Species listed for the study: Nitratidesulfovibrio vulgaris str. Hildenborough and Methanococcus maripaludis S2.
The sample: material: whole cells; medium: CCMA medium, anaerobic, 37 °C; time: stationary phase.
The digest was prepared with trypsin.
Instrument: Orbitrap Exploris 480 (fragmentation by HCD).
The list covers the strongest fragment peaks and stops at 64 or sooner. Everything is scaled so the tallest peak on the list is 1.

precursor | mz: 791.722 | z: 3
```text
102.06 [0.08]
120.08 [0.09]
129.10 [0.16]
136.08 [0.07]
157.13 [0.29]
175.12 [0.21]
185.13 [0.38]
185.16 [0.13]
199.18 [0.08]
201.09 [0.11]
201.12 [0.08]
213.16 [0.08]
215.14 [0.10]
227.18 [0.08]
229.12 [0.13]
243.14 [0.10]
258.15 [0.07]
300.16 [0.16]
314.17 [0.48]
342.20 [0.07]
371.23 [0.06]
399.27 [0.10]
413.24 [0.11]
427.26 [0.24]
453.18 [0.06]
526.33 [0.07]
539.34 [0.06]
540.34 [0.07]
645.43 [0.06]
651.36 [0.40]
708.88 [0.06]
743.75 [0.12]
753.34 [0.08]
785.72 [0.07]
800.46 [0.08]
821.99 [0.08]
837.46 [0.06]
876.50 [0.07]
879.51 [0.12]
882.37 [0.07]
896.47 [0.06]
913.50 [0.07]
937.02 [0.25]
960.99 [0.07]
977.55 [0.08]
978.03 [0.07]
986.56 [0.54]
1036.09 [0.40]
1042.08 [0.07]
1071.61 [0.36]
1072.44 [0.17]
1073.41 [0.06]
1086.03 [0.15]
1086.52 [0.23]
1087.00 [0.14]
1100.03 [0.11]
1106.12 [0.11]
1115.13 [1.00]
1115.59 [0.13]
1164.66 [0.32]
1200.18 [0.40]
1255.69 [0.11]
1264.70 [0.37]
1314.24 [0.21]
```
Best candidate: AIMDEVFEDFQSMRLPAPVR plus a sodium ion in place of a proton (+21.982 Da), site not determined
Match confidence: 0.40
Runners-up: another sequence or form (0.60)
Ions assigned: 102.06 imm E | 120.08 imm F | 157.13 a2 | 175.12 y1 | 185.13 b2 | 453.18 b4 | 651.36 y11^2 | 708.88 y12^2 | 785.72 precursor-H2O^3 | 896.47 y15^2 | 960.99 y16^2 | 1072.44 b9 | 1100.03 b19^2